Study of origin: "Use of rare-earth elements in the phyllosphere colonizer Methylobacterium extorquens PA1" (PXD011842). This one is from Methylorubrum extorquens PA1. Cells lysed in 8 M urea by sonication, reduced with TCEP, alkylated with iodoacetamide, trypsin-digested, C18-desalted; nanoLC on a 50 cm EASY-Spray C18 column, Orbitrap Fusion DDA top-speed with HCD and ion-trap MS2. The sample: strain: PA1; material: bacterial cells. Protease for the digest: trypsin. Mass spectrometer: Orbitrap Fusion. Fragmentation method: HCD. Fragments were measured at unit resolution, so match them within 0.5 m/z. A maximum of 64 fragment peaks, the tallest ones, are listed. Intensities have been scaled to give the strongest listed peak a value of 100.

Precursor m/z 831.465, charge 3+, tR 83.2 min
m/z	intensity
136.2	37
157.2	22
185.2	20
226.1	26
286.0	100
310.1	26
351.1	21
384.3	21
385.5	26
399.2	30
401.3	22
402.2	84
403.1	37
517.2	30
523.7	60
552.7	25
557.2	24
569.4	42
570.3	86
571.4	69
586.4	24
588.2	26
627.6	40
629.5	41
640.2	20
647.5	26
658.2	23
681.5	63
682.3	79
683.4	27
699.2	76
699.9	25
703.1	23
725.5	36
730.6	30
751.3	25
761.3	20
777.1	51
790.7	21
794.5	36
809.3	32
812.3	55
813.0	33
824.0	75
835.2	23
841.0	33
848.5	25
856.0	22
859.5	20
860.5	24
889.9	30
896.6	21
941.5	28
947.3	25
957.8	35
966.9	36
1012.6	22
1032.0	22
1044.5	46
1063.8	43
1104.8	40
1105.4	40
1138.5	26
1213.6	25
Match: GDILAVRPGPVVTLYELEPAPGTK (90%)
PTMs: none
Bond coverage: 10 of 23
Observed mass: 2491.373 Da
Stretches of unproven order: G1-L4, A5-V6, P8-V12, T13-L14, P19-A20, P21-K24
Peaks accounted for: 136.2 = Imm-Y | 286.0 = b3 or y6 2+ | 384.3 = y4-H2O | 399.2 = b4 | 402.2 = y4 | 552.7 = y10 2+ | 569.4 = b6 | 570.3 = y6 | 588.2 = b12 2+ | 699.2 = y7 | 725.5 = b7 | 812.3 = y8 | 841.0 = b16 2+ | 941.5 = y9